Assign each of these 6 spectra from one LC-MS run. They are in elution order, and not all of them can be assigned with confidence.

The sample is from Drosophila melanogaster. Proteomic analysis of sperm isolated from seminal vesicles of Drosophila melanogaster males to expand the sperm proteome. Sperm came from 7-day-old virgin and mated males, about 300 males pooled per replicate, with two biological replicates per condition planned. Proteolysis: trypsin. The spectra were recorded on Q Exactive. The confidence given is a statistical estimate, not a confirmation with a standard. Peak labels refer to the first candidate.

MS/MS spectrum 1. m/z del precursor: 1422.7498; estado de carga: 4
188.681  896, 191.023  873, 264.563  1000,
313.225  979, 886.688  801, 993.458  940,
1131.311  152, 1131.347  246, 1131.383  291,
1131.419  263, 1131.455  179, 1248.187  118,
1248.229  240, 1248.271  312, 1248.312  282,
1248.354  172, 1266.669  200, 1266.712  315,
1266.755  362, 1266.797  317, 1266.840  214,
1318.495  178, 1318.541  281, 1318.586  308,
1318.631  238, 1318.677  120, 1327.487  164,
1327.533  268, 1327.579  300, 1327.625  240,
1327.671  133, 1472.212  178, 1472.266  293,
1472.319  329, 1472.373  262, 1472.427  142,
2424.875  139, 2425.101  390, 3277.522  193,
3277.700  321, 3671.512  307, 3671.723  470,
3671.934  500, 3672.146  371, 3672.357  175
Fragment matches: none made
Ranking: no peptide assigned

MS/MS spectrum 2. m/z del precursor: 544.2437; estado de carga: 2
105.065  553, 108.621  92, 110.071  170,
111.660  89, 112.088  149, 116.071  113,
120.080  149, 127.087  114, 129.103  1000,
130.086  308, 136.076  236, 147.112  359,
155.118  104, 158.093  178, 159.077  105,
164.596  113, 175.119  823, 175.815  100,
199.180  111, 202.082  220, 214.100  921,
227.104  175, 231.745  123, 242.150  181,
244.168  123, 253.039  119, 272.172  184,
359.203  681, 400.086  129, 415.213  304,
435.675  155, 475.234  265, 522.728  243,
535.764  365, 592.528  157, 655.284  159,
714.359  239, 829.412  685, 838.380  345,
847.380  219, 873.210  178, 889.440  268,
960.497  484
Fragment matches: none made
Ranking: no peptide assigned

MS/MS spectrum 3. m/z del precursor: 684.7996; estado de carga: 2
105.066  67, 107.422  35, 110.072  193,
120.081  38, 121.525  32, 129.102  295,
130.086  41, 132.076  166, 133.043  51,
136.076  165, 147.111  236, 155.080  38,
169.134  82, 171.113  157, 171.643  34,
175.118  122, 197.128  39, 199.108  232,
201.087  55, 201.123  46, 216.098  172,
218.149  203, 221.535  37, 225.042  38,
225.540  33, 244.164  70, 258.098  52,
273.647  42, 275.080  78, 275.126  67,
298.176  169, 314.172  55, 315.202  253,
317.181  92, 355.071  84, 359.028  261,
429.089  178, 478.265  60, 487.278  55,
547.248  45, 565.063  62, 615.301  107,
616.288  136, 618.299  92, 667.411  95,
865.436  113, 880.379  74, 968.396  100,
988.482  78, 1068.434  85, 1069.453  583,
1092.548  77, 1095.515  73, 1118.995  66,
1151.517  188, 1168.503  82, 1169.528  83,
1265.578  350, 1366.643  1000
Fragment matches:
y1+: 147.111
y2+: 218.149
y3+: 315.202
y4+: 478.265
b2+: 275.080
y1-H2O+: 129.102
y1-NH3+: 130.086
y2-NH3+: 201.123
y3-NH3+: 298.176
immonium C(cam): 133.043
immonium Y: 136.076
Ranking:
1) NC(+57.02)C(+57.02)EVEVYPAK, more likely than not, 80%

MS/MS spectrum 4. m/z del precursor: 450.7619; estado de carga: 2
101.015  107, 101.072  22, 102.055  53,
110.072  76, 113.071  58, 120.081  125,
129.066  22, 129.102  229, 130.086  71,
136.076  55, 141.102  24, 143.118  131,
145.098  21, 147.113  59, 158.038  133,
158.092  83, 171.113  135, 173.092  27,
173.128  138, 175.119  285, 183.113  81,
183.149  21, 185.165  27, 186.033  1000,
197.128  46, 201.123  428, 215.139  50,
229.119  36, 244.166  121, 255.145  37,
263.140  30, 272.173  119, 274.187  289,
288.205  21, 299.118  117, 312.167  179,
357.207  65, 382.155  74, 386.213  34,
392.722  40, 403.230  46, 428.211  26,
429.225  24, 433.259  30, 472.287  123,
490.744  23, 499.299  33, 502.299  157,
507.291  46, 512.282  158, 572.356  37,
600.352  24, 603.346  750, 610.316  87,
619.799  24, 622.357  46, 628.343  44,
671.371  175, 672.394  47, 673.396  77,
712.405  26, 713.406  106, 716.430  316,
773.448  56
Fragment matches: none made
Ranking: not identified

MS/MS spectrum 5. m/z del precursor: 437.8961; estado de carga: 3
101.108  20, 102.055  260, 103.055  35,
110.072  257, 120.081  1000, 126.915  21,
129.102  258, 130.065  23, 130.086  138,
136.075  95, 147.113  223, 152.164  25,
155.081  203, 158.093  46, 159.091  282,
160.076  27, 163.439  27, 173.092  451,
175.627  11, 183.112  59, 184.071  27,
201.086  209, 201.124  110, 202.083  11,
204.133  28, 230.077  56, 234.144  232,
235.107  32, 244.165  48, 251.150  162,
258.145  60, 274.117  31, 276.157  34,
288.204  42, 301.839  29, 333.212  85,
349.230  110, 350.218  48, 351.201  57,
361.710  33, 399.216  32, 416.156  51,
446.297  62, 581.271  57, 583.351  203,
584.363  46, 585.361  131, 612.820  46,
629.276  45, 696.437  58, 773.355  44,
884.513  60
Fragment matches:
y1+: 147.113
y2+: 234.144
y3+: 333.212
y4+: 446.297
y5+: 583.351
y6+: 696.437
b2+: 201.086
y1-H2O+: 129.102
y1-NH3+: 130.086
a2+: 173.092
int HLV: 350.218
int NDW: 416.156
immonium K: 101.108
immonium E: 102.055
immonium H: 110.072
immonium W: 159.091
Ranking:
1) AENDWIHLVSK, almost certain, 98%
Modified residues: none | Precursor error: +3.5 ppm | Intensity explained: 49%

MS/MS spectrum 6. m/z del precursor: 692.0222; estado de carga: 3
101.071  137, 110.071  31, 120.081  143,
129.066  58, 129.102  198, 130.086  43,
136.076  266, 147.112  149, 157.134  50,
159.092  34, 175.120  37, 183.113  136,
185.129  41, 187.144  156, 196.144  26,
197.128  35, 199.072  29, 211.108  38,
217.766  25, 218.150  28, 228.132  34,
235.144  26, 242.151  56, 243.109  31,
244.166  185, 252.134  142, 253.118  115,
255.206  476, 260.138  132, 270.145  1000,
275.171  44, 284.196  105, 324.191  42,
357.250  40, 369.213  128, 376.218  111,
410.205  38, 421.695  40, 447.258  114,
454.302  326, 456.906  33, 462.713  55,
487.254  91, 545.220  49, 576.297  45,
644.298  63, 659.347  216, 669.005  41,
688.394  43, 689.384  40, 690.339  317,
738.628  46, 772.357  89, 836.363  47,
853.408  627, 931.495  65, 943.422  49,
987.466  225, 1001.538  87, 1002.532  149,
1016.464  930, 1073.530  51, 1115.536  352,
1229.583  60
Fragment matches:
y1+: 147.112
y3+: 357.250
y4+: 454.302
y9+: 1001.538
b6+: 644.298
b7+: 772.357
b10+: 1073.530
y1-H2O+: 129.102
y1-NH3+: 130.086
immonium Q: 101.071
immonium F: 120.081
Ranking:
1) REDGSVQSTLANQFSPPLK, highly likely, 90%
Modified residues: none | Precursor error: -2.1 ppm | Intensity explained: 15%